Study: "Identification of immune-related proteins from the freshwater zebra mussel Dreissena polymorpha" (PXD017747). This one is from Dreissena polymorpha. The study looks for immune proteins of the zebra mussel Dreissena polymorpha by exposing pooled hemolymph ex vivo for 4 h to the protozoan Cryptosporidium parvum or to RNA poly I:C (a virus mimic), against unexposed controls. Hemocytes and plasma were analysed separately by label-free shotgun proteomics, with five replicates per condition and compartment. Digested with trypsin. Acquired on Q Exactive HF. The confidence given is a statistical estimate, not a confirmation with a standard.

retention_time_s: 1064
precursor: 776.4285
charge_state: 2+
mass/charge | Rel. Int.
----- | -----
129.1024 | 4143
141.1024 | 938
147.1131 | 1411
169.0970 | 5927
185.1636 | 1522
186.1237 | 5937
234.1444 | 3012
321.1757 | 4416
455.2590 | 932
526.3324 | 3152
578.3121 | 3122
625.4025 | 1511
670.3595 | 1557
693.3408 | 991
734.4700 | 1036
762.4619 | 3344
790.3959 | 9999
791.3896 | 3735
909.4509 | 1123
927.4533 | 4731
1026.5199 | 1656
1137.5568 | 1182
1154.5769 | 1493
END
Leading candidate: VLK[Carbamidomethyl]QVHPDTGVSSK
Assignment confidence: 0.65
Lower-ranked matches: [Carbamidomethyl]-VLKQVHPDTGVSSK (confidence 0.05)
Too few site-determining ions to place the modification firmly.
Observed mass: 1550.842 Da
Annotated peaks for the leading candidate:
129.1024,y1-H2O
147.1131,y1
185.1636,a2
234.1444,y2
321.1757,y3
526.3324,b4
578.3121,y6
625.4025,b5
693.3408,y7
734.4700,a6
762.4619,b6
790.3959,y8
909.4509,y9-H2O
927.4533,y9
1026.5199,y10
1137.5568,y11-NH3
1154.5769,y11